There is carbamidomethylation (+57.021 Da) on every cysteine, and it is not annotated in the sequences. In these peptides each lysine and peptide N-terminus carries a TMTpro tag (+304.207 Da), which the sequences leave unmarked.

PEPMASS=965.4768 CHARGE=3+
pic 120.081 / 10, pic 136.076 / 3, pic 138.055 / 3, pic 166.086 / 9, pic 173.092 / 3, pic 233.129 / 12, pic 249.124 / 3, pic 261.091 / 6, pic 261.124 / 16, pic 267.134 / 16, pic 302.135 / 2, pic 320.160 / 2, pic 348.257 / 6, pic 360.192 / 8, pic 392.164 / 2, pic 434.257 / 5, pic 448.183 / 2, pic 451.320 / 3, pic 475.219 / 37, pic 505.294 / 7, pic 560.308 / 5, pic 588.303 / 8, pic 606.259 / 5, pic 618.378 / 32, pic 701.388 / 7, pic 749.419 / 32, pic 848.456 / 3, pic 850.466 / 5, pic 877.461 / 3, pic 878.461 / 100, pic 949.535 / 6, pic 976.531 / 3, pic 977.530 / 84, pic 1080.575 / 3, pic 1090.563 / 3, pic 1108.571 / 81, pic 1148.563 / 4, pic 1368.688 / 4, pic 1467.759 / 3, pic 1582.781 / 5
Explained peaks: 166.086 = y1 +F | 267.134 = y2 +T | 434.257 = b1 +E | 505.294 = b2 +A | 618.378 = b3 +L | 749.419 = b4 +M | 878.461 = b5 +E | 977.530 = b6 +V | 1108.571 = b7 +M | 1368.688 = b9 +PY | 1467.759 = b10 +V | 1582.781 = b11 +D | 249.124 = y2-H2O | 320.160 = y3-H2O | 1090.563 = b7-H2O | 850.466 = a5 | 949.535 = a6 | 1080.575 = a7 | 173.092 = int AT | 233.129 = int PY-CO | 261.091 = int ME | 261.124 = int PY | 302.135 = int TEA | 360.192 = int PYV | 392.164 = int MPY | 448.183 = int FGNE | 475.219 = int PYVD | 588.303 = int PYVDI | 701.388 = int PYVDIL | 120.081 = F immonium | 136.076 = Y immonium
Best candidate: EALMEVMPYVDILFGNETEAATF (confidence 99%)
Molecular formula: C125[13C]7H201N25[15N]2O41S2
Error: -0.2 ppm
Explained intensity: 94%
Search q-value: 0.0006
Measured neutral mass: 2893.409 Da
Specificity: one end was not made by the enzyme
Order not shown by the fragments: P8-Y9, I12-A21

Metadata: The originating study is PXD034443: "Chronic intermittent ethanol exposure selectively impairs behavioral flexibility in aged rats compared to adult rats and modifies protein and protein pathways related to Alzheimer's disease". organism=Rattus norvegicus. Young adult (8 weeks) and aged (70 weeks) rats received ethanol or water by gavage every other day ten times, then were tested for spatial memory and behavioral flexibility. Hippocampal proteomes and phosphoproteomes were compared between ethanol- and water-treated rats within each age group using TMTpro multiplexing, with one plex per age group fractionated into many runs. Sample details: material: hippocampus; time: young adult (8 weeks old at start); tmt mix: ethanol gavage and water gavage rats; fraction: 3. Proteins were cut into peptides with trypsin. Tandem mass spectra were obtained on Q Exactive HF.